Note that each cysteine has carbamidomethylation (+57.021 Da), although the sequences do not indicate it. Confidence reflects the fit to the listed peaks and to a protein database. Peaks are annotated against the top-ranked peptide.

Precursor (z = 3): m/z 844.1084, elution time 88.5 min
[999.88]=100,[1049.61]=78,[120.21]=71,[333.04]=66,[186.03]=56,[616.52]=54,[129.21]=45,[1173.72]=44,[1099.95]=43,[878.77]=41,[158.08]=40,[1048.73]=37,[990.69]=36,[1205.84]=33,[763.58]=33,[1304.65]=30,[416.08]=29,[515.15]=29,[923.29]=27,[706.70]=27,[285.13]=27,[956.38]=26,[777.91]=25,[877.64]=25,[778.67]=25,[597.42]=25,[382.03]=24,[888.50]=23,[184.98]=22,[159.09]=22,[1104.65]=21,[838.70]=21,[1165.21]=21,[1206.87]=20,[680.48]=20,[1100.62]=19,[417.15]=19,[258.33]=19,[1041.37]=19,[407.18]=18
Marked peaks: 120.21 imm F; 158.08 a2+; 186.03 b2+; 616.52 y6+; 763.58 y7+; 777.91 y16++; 877.64 y9+ or b9+; 956.38 y20++; 990.69 y10+; 999.88 y21++; 1099.95 y23++; 1104.65 y12+; 1205.84 y13+; 1206.87 y13+ iso1; 1304.65 y14+
Proposed peptide: NAFTVSAEGVHLVTGGLGGFGIEAAR (0.99)
Molecular formula: C112H176N32O35
Theoretical neutral mass: 2529.2976 Da
Mass error: +2.3 ppm
Cleavages seen: 11 of 25
Neutral mass: 2529.303 Da

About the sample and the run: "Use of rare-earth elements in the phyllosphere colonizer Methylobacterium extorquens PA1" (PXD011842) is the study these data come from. The sample comes from Methylorubrum extorquens PA1. Conditions of this sample: strain: PA1; material: bacterial cells. Digest: trypsin. The instrument was Orbitrap Fusion, and the fragmentation method was HCD. MS2 resolution: low (0.5 m/z tolerance).